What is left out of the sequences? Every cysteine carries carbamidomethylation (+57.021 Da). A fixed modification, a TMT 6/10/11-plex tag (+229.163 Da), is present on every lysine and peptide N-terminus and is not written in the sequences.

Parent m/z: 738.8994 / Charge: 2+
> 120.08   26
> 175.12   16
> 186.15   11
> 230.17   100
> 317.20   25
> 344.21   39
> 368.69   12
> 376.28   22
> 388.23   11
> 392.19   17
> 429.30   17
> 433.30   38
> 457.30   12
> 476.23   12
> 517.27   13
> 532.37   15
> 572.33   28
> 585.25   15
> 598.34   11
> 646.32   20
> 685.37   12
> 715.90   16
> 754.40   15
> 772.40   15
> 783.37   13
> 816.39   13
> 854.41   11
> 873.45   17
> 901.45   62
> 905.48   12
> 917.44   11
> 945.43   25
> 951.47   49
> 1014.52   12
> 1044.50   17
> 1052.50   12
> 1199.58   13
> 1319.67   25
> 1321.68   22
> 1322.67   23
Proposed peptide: NIDS(fo)EEVGK - strong
Molecular formula: C57[13C]8H107N13[15N]2O23 | Calculated monoisotopic mass: 1475.7873 Da | Precursor mass error: -2.1 ppm | Matched intensity: 41% | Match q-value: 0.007 | Source protein: Collagen alpha-3(VI) chain (COL6A3, P12111) | Species: Homo sapiens | Measured neutral mass: 1475.784 Da | Residues whose order the peaks leave open: S4-E5
Matched peaks: 230.17 whole tag, 344.21 b1, 376.28 y1, 429.30 a2, 433.30 y2, 457.30 b2, 532.37 y3, 572.33 b3, 816.39 b5, 905.48 y6, 917.44 a6, 945.43 b6, 1044.50 b7

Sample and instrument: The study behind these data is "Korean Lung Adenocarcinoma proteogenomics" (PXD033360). Sample organism: Homo sapiens. Protein cleavage by trypsin. Data were collected with HCD fragmentation on Q Exactive.